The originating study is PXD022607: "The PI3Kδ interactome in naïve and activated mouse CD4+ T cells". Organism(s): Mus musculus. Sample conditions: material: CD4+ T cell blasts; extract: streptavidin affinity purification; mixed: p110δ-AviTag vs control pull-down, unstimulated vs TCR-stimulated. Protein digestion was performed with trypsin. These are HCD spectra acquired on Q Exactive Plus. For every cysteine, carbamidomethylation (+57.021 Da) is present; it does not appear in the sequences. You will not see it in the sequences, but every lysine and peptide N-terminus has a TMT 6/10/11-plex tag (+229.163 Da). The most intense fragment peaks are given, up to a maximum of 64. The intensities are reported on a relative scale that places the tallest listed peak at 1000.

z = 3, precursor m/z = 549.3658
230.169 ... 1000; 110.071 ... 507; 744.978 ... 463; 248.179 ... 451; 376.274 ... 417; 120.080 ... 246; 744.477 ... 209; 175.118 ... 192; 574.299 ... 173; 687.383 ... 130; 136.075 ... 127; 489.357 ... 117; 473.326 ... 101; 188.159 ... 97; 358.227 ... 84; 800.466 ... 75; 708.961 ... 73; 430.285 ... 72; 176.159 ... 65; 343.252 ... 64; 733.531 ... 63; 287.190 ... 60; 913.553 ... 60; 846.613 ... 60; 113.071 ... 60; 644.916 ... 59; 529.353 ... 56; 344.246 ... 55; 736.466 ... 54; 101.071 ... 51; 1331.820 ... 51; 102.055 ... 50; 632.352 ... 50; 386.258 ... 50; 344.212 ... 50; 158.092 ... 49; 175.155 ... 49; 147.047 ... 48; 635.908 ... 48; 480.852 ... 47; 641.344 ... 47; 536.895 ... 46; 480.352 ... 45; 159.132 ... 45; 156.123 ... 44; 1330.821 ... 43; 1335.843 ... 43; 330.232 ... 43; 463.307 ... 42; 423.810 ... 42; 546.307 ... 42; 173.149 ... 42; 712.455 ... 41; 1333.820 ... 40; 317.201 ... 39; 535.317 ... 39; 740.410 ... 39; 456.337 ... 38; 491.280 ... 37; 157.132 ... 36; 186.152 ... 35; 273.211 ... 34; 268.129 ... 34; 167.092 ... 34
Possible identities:
1. GASEIILKK: 0.75
2. GASEILLKK: 0.25
The I/L forms fit the peaks equally well.
Peak assignments for the leading candidate: 102.06 Imm-E, 230.17 cleaved tag, 287.19 b1, 330.23 a2, 358.23 b2, 376.27 y1, 423.81 y3++, 480.35 y4++, 480.85 y4++ 13C, 536.90 y5++, 546.31 a4, 574.30 b4, 635.91 b8++, 687.38 b5, 733.53 y2, 800.47 b6, 846.61 y3, 913.55 b7